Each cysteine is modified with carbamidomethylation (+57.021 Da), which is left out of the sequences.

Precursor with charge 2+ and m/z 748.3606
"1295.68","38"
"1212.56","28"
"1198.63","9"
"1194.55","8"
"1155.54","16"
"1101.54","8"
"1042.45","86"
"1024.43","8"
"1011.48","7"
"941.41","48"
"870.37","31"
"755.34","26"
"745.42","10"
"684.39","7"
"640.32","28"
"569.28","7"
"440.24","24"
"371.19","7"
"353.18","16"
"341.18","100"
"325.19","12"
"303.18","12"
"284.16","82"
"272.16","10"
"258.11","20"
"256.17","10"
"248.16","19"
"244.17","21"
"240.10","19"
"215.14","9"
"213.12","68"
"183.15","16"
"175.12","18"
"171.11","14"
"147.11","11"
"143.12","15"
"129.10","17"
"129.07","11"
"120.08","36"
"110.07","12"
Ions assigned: y1 (175.12); y3 (303.18); y4 (440.24); y5 (569.28); y6 (640.32); y7 (755.34); y8 (870.37); y9 (941.41); y10 (1042.45); y11 (1155.54); y12 (1212.56); b2 (213.12); b3 (284.16); b4 (341.18); y12-18 (1194.55); a3 (256.17); int AG (129.07); int GL-28 (143.12); int GL (171.11); int LT (215.14); int GLT (272.16); imm(H) (110.07)
First choice: [Formyl]-LAAGLTADDAEHGAR
Reliability: 0.90
Other candidates: none close
Elemental formula: C61H98N20O24
Calculated monoisotopic mass: 1494.7063 Da
Mass error: +0.2 ppm
Intensity explained: 70%
Cleavages seen: 12 of 14
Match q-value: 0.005
Measured neutral mass: 1494.707 Da
Order not fixed by the main ion series: L1-A2, G13-A14

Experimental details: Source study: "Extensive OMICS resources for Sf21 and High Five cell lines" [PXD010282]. Species listed for the study: Spodoptera frugiperda and Trichoplusia ni. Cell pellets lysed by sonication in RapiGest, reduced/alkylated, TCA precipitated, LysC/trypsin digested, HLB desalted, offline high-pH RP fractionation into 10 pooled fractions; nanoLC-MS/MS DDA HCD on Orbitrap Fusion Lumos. The sample: strain: Sf21; material: cells; extract: tryptic peptides, high pH reversed-phase prefractionated; method: MaxQuant Andromeda peak list, HCD FTMS. The proteins were cleaved with trypsin. Peaks come from MaxQuant's processed lists, in which most multiply charged fragments are given as 1+.